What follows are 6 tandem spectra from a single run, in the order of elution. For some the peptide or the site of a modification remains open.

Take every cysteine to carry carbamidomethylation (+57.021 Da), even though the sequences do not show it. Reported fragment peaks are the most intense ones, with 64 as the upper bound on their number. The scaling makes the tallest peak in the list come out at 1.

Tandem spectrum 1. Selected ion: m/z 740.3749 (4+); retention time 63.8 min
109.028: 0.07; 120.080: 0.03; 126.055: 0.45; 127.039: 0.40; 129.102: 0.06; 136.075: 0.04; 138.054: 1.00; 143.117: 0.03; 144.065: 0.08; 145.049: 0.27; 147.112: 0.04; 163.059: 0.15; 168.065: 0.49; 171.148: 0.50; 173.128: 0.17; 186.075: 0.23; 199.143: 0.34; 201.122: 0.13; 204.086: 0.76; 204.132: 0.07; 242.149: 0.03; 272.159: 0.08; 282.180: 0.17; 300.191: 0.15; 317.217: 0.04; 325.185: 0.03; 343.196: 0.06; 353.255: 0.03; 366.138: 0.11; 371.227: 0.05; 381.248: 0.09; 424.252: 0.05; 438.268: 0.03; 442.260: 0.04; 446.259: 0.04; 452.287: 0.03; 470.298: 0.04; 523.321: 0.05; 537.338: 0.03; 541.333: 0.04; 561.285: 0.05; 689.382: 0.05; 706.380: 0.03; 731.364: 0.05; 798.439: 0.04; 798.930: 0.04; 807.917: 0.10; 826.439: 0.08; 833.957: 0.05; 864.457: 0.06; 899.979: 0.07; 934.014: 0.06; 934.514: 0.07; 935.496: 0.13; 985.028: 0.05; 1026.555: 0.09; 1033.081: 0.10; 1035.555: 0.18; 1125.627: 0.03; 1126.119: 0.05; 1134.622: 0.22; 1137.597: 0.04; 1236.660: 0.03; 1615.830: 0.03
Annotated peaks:
- y1, 147.11
- y2, 204.13
- y3, 317.22
- y4, 446.26
- y5, 561.29
- y6, 689.38
- y7, 826.44
- y9, 1026.56
- y13²⁺, 706.38
- y15²⁺, 798.44
- y16²⁺, 833.96
- y18²⁺, 934.01
- b2, 199.14
- b3, 300.19
- b5, 470.30
- b6, 541.33
- y1-H2O, 129.10
- y11-NH3, 1236.66
- b3-H2O, 282.18
- b4-H2O, 381.25
- b5-H2O, 452.29
- b6-H2O, 523.32
- a2, 171.15
- oxonium HexNAc fragment, 138.05
- oxonium HexNAc fragment, 144.07
- oxonium HexNAc-2H2O, 168.07
- oxonium HexNAc-H2O, 186.08
- oxonium HexNAc, 204.09
- oxonium HexHexNAc, 366.14
- Y0²⁺, 1033.08
- Y1²⁺, 1134.62
- internal-VT-CO, 173.13
- internal-VT, 201.12
- internal-VAA, 242.15
- internal-TVA, 272.16
- internal-TVAA, 343.20
- internal-VTVA, 371.23
- y18²⁺ iso1, 934.51
Likeliest peptide: VVTVAALGTN[+892.3172]ISIHKDEIGK as its M+1 isotope [0.90]

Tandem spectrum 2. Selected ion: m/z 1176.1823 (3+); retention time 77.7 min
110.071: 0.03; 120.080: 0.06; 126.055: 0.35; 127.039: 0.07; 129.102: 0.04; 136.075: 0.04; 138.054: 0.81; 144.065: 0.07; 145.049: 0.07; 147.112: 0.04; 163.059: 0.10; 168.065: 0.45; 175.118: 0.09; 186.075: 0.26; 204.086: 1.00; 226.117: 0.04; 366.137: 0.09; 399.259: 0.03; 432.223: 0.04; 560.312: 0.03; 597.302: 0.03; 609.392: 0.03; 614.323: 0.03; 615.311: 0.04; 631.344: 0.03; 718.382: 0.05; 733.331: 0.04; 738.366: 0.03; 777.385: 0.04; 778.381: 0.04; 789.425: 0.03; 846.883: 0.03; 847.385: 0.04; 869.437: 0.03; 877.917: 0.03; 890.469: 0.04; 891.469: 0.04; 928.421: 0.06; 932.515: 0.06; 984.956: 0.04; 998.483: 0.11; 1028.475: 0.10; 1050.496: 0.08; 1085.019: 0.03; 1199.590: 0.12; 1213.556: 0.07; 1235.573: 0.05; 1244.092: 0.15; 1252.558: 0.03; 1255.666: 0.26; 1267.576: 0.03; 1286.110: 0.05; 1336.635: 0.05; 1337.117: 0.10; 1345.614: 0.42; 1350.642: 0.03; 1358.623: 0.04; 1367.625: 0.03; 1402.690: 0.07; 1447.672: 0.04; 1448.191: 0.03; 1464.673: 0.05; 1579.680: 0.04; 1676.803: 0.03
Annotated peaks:
- y1, 175.12
- y6, 560.31
- y7, 631.34
- y8, 718.38
- y9, 789.43
- y10, 890.47
- y11, 1050.50
- y12, 1213.56
- y14, 1464.67
- y15, 1579.68
- y16²⁺, 846.88
- y17²⁺, 928.42
- y18²⁺, 984.96
- y19²⁺, 1028.48
- y20²⁺, 1085.02
- b4, 432.22
- b6-H2O, 614.32
- b6-NH3, 615.31
- b7-H2O, 777.39
- b7-NH3, 778.38
- b8-NH3, 891.47
- oxonium HexNAc fragment, 138.05
- oxonium HexNAc fragment, 144.07
- oxonium HexNAc-2H2O, 168.07
- oxonium HexNAc-H2O, 186.08
- oxonium HexNAc, 204.09
- oxonium HexHexNAc, 366.14
- Y0²⁺, 1244.09
- Y1²⁺, 1345.61
- imm H, 110.07
- imm F, 120.08
- imm Y, 136.08
- y16²⁺ iso1, 847.39
Likeliest peptide: FGNLSLYLDNHYCTASATAAAAR carrying about 1038 Da of N-glycan of unsettled composition, taking the precursor as the M+1 isotope peak [0.90]

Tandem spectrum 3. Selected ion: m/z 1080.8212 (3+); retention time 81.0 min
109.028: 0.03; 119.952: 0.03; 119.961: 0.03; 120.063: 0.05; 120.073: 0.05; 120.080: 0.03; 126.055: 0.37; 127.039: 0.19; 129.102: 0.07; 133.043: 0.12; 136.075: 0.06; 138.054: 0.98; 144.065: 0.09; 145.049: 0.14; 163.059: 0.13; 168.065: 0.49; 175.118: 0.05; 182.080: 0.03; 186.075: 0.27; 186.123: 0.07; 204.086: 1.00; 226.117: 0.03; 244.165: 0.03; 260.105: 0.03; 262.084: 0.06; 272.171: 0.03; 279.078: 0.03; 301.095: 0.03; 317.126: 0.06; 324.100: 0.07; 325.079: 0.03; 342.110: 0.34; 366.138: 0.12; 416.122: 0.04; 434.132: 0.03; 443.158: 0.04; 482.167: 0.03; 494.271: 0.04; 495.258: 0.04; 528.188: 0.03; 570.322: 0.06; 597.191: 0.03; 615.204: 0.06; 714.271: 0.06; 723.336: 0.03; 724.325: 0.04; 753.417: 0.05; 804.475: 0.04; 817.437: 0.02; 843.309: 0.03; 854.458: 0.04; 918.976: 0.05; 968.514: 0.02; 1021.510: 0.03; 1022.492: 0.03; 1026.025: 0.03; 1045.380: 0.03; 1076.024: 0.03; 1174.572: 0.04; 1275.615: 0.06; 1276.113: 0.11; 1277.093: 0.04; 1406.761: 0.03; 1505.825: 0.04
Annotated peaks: no assignments
Likeliest peptide: no reliable match

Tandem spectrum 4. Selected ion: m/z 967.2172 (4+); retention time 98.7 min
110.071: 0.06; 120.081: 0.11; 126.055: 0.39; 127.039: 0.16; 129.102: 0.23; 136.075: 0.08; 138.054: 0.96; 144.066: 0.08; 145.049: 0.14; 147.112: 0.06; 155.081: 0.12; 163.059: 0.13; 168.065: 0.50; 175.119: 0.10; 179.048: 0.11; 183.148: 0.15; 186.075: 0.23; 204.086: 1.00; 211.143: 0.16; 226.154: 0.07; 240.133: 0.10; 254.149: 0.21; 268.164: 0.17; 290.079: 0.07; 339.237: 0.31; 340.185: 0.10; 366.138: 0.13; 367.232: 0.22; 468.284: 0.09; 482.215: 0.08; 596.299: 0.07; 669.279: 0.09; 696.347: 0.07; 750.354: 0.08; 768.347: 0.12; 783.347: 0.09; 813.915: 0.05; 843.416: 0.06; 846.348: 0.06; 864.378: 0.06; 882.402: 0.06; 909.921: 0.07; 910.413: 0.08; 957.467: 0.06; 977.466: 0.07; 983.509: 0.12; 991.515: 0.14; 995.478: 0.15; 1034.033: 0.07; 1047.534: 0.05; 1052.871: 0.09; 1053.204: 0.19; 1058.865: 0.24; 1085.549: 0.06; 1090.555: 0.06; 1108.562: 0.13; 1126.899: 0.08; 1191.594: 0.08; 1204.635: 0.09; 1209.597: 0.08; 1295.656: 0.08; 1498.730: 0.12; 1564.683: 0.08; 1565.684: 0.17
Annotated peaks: no assignments
Likeliest peptide: not identified

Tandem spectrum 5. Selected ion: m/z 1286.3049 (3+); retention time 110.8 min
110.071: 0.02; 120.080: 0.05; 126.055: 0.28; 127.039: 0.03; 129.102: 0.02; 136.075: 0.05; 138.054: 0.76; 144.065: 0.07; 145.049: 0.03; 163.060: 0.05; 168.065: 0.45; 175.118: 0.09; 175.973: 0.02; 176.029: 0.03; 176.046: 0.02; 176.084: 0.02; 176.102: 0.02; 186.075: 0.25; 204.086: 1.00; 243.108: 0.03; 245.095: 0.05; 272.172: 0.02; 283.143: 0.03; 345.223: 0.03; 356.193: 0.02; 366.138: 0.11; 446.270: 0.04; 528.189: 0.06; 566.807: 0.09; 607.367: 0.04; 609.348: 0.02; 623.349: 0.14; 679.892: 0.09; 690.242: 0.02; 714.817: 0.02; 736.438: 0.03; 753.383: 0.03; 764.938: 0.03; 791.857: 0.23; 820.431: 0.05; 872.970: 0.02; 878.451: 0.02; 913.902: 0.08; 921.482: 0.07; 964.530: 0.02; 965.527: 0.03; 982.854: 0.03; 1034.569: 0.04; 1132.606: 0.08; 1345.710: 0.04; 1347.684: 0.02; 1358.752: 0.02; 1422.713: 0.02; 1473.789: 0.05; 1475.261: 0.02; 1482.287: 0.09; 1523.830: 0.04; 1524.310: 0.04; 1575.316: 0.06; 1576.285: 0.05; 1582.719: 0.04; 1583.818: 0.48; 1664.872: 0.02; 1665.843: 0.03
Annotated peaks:
- y1, 175.12
- y3, 345.22
- y4, 446.27
- y7, 820.43
- y8, 921.48
- y9, 1034.57
- b5, 607.37
- b10, 1132.61
- b10²⁺, 566.81
- b11²⁺, 623.35
- b12, 1358.75
- b12²⁺, 679.89
- b13²⁺, 736.44
- b14²⁺, 764.94
- b16²⁺, 872.97
- b18²⁺, 965.53
- oxonium HexNAc fragment, 138.05
- oxonium HexNAc fragment, 144.07
- oxonium HexNAc-2H2O, 168.07
- oxonium HexNAc-H2O, 186.08
- oxonium HexNAc, 204.09
- oxonium HexHexNAc, 366.14
- oxonium Hex2HexNAc, 528.19
- Y0²⁺, 1482.29
- Y1²⁺, 1583.82
- imm H, 110.07
Likeliest peptide: LSLHRPALEDLLLGSEAN[+892.3172]LTCTLTGLR as its M+1 isotope [0.90]

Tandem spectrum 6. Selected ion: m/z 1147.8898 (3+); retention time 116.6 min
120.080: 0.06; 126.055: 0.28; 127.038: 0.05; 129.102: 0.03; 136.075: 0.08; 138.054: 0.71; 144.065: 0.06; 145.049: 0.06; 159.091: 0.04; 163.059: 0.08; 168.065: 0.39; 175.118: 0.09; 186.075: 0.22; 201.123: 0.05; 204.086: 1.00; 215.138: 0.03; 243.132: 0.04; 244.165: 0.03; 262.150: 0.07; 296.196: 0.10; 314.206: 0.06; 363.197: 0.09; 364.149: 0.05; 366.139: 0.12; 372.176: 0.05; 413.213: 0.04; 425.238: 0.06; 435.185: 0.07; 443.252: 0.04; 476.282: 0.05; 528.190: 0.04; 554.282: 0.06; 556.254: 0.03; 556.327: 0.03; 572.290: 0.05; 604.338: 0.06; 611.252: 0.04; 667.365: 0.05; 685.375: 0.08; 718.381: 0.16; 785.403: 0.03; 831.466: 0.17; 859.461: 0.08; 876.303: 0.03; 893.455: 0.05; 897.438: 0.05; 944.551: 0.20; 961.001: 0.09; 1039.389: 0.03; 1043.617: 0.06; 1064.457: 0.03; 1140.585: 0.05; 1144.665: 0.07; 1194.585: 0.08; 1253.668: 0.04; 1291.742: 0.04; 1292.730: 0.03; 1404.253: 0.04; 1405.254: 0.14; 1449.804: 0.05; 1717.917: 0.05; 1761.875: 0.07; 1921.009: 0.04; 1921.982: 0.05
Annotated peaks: no assignments
Likeliest peptide: no reliable match

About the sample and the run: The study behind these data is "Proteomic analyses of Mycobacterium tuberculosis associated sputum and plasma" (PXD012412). The study's record names Mycobacterium tuberculosis and Homo sapiens. Proteins digested by filter-aided sample preparation (FASP) with trypsin; shotgun LC-MS/MS on an Ultimate 3000 nano-LC coupled to a Q Exactive mass spectrometer, data-dependent acquisition. Proteolysis was carried out with trypsin. Instrument: Q Exactive (fragmentation by HCD).